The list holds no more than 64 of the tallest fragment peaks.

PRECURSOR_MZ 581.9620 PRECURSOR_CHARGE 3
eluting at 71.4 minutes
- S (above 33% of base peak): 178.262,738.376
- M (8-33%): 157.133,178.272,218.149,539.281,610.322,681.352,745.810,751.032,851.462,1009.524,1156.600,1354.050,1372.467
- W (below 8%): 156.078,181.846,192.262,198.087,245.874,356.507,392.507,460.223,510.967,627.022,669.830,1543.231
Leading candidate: GASAAMVFSALGAAYGTAK
Confidence in the match: good
Modifications: none; Error: -1.1 ppm; Intensity explained: 40%; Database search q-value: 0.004; Source protein: V-type proton ATPase proteolipid subunit (ATP6V0C, A0A096NL63); Residues: 18-36; Neutral mass: 1742.864 Da
Ion assignments:
198.09 → b3-H2O
218.15 → y2
539.28 → y5
610.32 → y6
681.35 → y7
738.38 → y8
851.46 → y9
1009.52 → y11
1156.60 → y12

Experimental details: Baboons were injected in the striatum with small or large alpha-synuclein proteopathic seeds purified from Parkinson's disease brains to study prion-like spreading in primates. Proteomics of the putamen (local) and entorhinal cortex (distant) was performed to assess temporal and spatial responses to seed injection. Sample conditions: organism: Papio (baboon). Digest: trypsin. Mass spectrometer Orbitrap Fusion Lumos, fragmentation HCD.